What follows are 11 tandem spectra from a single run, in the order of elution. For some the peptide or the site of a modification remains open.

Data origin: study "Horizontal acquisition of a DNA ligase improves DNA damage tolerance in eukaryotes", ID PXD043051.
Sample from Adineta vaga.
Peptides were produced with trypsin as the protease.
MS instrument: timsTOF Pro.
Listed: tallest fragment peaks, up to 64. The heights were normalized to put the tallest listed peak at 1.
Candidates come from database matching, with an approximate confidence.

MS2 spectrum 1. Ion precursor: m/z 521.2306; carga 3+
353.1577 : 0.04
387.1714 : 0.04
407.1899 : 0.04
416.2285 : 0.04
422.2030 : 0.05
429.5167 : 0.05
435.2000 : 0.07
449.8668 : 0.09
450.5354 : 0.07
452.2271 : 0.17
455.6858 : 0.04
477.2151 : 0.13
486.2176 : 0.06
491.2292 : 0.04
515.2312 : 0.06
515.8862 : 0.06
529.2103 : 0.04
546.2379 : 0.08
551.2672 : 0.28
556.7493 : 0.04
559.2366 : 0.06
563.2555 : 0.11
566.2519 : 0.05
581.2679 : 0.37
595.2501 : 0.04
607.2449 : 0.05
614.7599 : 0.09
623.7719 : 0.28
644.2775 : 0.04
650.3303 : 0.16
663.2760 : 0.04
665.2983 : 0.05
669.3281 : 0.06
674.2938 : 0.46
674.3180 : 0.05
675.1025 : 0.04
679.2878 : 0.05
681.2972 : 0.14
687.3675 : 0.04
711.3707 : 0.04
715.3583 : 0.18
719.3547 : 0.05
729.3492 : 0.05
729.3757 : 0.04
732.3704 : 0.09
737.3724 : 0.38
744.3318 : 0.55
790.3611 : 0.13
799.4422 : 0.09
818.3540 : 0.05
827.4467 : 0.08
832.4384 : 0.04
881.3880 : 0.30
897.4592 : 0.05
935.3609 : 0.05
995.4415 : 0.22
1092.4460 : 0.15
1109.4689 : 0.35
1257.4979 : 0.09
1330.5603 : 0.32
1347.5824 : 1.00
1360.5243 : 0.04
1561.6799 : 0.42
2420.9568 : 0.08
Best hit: DVTHNNHYENYR
Estimated probability: 99%
Alternative assignments: -
Assigned peaks: 452.2271: y3, 581.2679: y4, 744.3318: y5, 881.3880: y6, 995.4415: y7, 1109.4689: y8, 623.7719: y9(2+), 1347.5824: y10, 674.2938: y10(2+), 449.8668: y10(3+), 681.2972: b6, 818.3540: b7, 563.2555: y4-H2O, 546.2379: y8-H2O(2+), 614.7599: y9-H2O(2+), 1330.5603: y10-NH3, 435.2000: b4-H2O, 1092.4460: b9-H2O, 790.3611: a7, 515.2312: precursor-H2O(3+), 1561.6799: precursor, 353.1577: int(THN)

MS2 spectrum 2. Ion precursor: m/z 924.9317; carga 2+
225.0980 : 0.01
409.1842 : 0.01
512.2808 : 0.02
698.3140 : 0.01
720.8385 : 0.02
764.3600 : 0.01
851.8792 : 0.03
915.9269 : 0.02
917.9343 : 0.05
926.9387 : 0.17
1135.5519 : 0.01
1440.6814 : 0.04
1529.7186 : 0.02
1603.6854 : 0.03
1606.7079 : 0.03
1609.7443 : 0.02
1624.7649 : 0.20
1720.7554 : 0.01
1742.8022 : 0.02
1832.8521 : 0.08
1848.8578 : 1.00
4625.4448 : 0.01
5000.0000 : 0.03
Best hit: SHPSPESC(+57.02)ENLVHEVK
Estimated probability: 90%
Alternative assignments: -
Assigned peaks: 512.2808: y4, 1440.6814: y12, 720.8385: y12(2+), 764.3600: y13(2+), 1624.7649: y14, 225.0980: b2, 409.1842: b4, 1603.6854: b14, 851.8792: b15(2+), 915.9269: precursor-H2O(2+), 1848.8578: precursor

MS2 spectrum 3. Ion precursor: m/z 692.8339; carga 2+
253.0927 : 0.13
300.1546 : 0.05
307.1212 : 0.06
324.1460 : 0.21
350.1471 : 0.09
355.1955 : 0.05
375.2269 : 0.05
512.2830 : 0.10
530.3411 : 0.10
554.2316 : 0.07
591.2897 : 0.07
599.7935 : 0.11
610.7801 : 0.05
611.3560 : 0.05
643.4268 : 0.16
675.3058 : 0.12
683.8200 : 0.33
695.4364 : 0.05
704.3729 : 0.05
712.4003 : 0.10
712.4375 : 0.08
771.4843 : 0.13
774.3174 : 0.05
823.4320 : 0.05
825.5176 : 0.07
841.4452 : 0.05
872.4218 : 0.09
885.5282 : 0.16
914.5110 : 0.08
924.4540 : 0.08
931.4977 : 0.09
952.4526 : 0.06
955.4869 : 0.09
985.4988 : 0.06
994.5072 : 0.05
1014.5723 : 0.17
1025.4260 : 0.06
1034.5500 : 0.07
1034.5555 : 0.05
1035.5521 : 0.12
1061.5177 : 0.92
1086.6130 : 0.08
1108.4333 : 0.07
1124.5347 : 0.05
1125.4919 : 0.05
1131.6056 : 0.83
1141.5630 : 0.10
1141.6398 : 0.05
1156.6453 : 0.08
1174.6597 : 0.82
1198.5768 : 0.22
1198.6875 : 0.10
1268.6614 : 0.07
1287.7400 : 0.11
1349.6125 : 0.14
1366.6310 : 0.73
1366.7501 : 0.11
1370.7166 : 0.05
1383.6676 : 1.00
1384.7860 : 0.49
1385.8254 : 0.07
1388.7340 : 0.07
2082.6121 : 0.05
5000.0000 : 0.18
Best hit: QDWNETVHDIK
Estimated probability: 90%
Alternative assignments: -
Assigned peaks: 375.2269: y3, 512.2830: y4, 611.3560: y5, 712.4003: y6, 841.4452: y7, 955.4869: y8, 1141.5630: y9, 774.3174: b6, 823.4320: y7-H2O, 1124.5347: y9-NH3, 1108.4333: b9-NH3, 554.2316: b9-H2O(2+), 610.7801: b10-H2O(2+), 683.8200: precursor-H2O(2+)
Likely also present: DHPPQDSTFVIK/2 at m/z 692.35, with 253.0927: b2, 350.1471: b3, 1034.5555: y9, 1131.6056: y10, 1268.6614: y11

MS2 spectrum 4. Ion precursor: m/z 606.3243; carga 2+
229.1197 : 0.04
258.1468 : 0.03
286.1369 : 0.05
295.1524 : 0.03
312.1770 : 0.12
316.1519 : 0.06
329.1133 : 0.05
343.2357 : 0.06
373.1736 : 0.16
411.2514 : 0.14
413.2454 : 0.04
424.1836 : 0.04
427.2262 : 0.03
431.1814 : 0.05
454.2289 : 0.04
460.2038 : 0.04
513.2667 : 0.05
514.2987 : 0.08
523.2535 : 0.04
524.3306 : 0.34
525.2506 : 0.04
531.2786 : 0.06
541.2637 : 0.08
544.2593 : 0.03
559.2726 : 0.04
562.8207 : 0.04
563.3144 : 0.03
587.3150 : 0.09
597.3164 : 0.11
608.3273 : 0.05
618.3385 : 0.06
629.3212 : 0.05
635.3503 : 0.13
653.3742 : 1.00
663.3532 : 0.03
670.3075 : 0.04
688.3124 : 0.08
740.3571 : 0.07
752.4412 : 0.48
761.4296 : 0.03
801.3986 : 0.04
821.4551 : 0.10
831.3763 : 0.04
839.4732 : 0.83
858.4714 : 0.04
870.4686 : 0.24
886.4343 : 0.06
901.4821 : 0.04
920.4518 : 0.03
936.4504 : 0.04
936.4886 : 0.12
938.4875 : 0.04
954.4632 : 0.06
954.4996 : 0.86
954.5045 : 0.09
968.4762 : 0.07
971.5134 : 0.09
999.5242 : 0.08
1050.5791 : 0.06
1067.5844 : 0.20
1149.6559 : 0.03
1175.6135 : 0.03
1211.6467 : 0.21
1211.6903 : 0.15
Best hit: SGLDSVELVHR
Estimated probability: 99%
Alternative assignments: -
Assigned peaks: 312.1770: y2, 524.3306: y4, 653.3742: y5, 752.4412: y6, 839.4732: y7, 954.4996: y8, 1067.5844: y9, 258.1468: b3, 373.1736: b4, 460.2038: b5, 559.2726: b6, 688.3124: b7, 801.3986: b8, 295.1524: y2-NH3, 821.4551: y7-H2O, 936.4886: y8-H2O, 541.2637: b6-H2O, 670.3075: b7-H2O, 531.2786: a6, 597.3164: precursor-H2O(2+), 229.1197: int(LD), 316.1519: int(LDS)

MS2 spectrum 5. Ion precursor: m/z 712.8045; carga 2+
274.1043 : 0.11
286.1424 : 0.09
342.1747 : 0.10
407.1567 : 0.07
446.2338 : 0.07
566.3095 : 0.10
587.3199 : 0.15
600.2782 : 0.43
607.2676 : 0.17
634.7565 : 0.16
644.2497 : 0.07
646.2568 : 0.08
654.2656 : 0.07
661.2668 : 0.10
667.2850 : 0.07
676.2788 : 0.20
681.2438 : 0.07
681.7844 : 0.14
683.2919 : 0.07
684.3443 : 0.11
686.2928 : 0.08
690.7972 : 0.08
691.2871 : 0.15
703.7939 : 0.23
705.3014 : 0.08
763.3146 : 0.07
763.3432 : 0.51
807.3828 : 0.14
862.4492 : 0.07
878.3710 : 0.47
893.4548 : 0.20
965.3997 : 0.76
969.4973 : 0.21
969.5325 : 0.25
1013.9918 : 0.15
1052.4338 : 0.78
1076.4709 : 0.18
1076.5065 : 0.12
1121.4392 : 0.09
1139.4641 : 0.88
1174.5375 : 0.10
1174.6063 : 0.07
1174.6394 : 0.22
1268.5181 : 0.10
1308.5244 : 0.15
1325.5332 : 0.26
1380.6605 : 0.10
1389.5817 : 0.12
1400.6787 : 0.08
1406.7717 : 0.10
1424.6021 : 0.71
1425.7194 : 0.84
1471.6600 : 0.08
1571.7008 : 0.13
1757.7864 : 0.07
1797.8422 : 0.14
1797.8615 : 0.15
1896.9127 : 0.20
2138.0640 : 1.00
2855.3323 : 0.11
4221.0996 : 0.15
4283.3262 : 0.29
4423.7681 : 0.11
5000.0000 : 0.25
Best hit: VGESSSDYDFYR
Estimated probability: 99%
Alternative assignments: -
Assigned peaks: 600.2782: y4, 763.3432: y5, 878.3710: y6, 965.3997: y7, 1052.4338: y8, 1139.4641: y9, 1268.5181: y10, 634.7565: y10(2+), 1325.5332: y11, 286.1424: b3, 654.2656: y11-H2O(2+), 644.2497: b7-H2O, 703.7939: precursor-H2O(2+), 1424.6021: precursor, 274.1043: int(GES)

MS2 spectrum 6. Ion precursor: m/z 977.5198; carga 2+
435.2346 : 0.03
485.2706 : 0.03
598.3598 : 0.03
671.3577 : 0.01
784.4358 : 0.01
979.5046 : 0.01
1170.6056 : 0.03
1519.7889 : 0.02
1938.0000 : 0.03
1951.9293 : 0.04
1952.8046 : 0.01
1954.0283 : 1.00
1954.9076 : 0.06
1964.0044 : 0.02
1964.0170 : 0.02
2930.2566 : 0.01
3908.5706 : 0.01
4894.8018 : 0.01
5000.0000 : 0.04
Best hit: LNKEIWSQGINHVPYR
Estimated probability: 90%
Alternative assignments: -
Assigned peaks: 435.2346: y3, 671.3577: y5, 1170.6056: y10, 485.2706: b4, 598.3598: b5, 784.4358: b6, 1519.7889: b13, 1954.0283: precursor

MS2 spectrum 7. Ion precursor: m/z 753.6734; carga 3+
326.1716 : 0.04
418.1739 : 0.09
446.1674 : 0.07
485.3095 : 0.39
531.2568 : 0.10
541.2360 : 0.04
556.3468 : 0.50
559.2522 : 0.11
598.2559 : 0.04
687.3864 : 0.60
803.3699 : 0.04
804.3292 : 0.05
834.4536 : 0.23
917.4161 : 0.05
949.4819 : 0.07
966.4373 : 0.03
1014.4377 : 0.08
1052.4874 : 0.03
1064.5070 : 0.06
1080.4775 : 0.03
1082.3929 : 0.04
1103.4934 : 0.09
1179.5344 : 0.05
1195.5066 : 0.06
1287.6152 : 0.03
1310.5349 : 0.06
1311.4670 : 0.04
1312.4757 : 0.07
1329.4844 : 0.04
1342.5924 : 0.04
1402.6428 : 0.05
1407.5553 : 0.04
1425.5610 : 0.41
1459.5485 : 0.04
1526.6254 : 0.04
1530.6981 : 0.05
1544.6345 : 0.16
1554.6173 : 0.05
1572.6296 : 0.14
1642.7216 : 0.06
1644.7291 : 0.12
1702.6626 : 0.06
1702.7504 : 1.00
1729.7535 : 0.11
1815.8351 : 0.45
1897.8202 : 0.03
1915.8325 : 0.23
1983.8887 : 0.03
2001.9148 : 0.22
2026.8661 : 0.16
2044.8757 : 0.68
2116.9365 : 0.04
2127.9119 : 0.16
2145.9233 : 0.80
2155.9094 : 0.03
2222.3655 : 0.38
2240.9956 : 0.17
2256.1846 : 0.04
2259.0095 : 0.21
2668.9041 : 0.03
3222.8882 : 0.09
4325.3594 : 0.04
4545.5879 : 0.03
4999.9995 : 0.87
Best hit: ITEWSHYYDDDFMAPQLK
Estimated probability: 99%
Alternative assignments: -
Assigned peaks: 485.3095: y4, 556.3468: y5, 687.3864: y6, 834.4536: y7, 949.4819: y8, 1064.5070: y9, 1179.5344: y10, 1342.5924: y11, 1642.7216: y13, 1729.7535: y14, 1915.8325: y15, 2044.8757: y16, 2145.9233: y17, 917.4161: b7, 1080.4775: b8, 1195.5066: b9, 598.2559: b9(2+), 1310.5349: b10, 1425.5610: b11, 1572.6296: b12, 1897.8202: y15-H2O, 2026.8661: y16-H2O, 1014.4377: y16-NH3(2+), 2127.9119: y17-H2O, 326.1716: b3-H2O, 1407.5553: b11-H2O, 1554.6173: b12-H2O, 1052.4874: a8, 1544.6345: a12, 2259.0095: precursor
Likely also present: GSDWLGDQDAIHYMAEEAPR/3 at m/z 754.34, with 446.1674: b4, 559.2522: b5, 803.3699: y7, 966.4373: y8, 1103.4934: y9, 1287.6152: y11, 1402.6428: y12, 1530.6981: y13, 1702.7504: y15, 1815.8351: y16, 2001.9148: y17, 2116.9365: y18

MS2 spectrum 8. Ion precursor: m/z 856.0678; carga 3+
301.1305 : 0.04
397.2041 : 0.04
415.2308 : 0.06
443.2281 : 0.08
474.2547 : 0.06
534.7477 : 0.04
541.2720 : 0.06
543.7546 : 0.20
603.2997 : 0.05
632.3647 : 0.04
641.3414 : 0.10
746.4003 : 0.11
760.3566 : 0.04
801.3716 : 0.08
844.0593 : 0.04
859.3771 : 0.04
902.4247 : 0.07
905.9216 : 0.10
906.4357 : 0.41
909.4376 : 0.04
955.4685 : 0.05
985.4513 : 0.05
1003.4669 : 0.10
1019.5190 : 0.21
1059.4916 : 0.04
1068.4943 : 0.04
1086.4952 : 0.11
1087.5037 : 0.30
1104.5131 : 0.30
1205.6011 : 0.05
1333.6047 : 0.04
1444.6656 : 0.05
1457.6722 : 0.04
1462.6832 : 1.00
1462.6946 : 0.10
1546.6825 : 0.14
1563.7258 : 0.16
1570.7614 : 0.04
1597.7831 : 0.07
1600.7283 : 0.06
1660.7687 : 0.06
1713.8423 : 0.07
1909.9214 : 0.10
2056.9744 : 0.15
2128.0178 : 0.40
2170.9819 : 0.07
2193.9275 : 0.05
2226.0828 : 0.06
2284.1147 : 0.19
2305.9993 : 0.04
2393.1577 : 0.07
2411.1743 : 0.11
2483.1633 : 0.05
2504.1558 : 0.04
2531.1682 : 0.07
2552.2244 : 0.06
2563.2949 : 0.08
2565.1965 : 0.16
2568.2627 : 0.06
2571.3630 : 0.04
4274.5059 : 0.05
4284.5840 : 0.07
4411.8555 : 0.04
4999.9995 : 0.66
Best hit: YHIQVC(+57.02)TTTPC(+57.02)WLC(+57.02)NSDGILK
Estimated probability: 99%
Alternative assignments: -
Assigned peaks: 632.3647: y6, 746.4003: y7, 906.4357: y8, 1019.5190: y9, 1205.6011: y10, 603.2997: y10(2+), 1462.6832: y12, 1563.7258: y13, 301.1305: b2, 641.3414: b5, 801.3716: b6, 902.4247: b7, 1003.4669: b8, 1104.5131: b9, 1660.7687: b13, 2193.9275: b18, 1444.6656: y12-H2O, 1068.4943: y18-NH3(2+), 985.4513: b8-H2O, 1086.4952: b9-H2O, 1087.5037: b9-NH3, 543.7546: b9-H2O(2+)

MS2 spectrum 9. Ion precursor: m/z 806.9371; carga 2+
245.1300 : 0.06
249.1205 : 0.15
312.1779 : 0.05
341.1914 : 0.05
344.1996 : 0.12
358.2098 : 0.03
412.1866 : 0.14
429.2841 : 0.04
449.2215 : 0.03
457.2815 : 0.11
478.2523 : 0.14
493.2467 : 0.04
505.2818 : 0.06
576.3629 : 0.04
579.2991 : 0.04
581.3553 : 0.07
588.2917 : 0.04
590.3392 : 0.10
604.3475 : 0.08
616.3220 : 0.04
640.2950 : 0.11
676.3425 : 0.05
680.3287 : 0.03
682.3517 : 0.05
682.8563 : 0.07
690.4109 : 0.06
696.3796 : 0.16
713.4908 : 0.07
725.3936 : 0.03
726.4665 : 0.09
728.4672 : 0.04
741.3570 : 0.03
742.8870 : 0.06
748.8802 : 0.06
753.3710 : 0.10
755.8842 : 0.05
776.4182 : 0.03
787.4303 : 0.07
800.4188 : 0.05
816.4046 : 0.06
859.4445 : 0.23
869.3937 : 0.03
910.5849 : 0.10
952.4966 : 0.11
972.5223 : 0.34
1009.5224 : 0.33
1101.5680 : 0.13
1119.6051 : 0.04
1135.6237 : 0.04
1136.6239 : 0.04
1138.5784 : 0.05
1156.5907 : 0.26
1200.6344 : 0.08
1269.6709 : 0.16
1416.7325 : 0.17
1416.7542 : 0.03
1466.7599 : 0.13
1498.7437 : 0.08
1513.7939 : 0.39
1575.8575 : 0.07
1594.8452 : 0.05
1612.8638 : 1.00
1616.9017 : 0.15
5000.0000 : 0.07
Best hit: VPFIFGFDVIHGHK
Estimated probability: 99%
Alternative assignments: -
Assigned peaks: 341.1914: y3, 478.2523: y4, 690.4109: y6, 952.4966: y8, 1009.5224: y9, 1156.5907: y10, 1269.6709: y11, 1416.7325: y12, 1513.7939: y13, 344.1996: b3, 457.2815: b4, 604.3475: b5, 1135.6237: b10, 1466.7599: b13, 787.4303: y7-H2O, 1138.5784: y10-H2O, 748.8802: y13-NH3(2+), 429.2841: a4, 1612.8638: precursor, 358.2098: int(PFI), 505.2818: int(PFIF), 1136.6239: b10 M+1

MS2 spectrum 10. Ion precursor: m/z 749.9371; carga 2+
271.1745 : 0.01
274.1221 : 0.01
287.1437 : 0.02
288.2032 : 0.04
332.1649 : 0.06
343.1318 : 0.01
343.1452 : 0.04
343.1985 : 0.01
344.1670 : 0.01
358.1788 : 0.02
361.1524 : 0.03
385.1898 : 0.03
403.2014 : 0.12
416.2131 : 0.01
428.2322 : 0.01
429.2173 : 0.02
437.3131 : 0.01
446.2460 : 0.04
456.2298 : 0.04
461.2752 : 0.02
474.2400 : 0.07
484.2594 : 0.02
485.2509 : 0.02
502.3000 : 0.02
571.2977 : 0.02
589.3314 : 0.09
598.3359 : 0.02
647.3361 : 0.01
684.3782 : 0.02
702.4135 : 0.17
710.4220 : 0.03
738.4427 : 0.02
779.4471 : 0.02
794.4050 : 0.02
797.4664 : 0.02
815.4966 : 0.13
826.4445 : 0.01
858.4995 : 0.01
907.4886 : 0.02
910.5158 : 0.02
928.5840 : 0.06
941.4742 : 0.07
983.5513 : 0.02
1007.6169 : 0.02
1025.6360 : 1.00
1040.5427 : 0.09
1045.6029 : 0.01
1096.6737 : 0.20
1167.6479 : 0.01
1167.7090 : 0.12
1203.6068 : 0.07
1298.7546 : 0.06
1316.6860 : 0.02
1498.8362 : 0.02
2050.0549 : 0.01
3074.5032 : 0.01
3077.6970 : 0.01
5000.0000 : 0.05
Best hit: HFKASLIIVSDLR
Estimated probability: 50%
Alternative assignments: HFKALSIIVSDLR - 25%; something unlisted - 25%
Assigned peaks (first sequence): 288.2032: y2, 589.3314: y5, 702.4135: y6, 815.4966: y7, 928.5840: y8, 484.2594: b4, 571.2977: b5, 684.3782: b6, 797.4664: b7, 271.1745: y2-NH3, 343.1985: y6-NH3(2+), 779.4471: b7-H2O

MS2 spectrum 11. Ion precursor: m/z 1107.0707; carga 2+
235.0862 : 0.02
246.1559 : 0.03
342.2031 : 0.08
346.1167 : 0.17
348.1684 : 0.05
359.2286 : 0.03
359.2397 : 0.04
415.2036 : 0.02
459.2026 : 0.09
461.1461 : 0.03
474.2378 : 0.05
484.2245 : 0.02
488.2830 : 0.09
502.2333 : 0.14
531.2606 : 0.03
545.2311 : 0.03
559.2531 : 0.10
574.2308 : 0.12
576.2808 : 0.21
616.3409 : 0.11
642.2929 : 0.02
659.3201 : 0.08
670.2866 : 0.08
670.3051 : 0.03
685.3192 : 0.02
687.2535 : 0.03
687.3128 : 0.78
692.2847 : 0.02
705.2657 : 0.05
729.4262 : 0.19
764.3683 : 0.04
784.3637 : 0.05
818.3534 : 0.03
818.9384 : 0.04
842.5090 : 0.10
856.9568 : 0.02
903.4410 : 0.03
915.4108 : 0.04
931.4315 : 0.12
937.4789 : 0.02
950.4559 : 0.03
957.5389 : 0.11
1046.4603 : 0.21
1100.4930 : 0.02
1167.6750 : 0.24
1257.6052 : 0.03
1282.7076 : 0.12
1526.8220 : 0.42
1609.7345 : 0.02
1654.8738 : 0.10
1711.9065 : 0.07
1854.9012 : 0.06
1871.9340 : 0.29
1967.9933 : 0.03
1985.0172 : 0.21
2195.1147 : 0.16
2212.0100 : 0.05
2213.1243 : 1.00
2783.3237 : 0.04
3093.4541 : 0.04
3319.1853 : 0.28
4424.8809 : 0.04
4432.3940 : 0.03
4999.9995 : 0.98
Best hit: DIIC(+57.02)GQPFDPIDILQEIAR
Estimated probability: 99%
Alternative assignments: -
Assigned peaks: 246.1559: y2, 359.2397: y3, 488.2830: y4, 616.3409: y5, 729.4262: y6, 842.5090: y7, 957.5389: y8, 1167.6750: y10, 1282.7076: y11, 1526.8220: y13, 1654.8738: y14, 1711.9065: y15, 1871.9340: y16, 1985.0172: y17, 342.2031: b3, 502.2333: b4, 559.2531: b5, 687.3128: b6, 784.3637: b7, 931.4315: b8, 1046.4603: b9, 1854.9012: b16, 1967.9933: b17, 818.9384: y14-H2O(2+), 484.2245: b4-H2O, 670.2866: b6-NH3, 474.2378: a4, 531.2606: a5, 659.3201: a6, 903.4410: a8, 2213.1243: precursor, 346.1167: int(C(+57.02)GQ), 459.2026: int(IC(+57.02)GQ), 685.3192: int(PFDPID)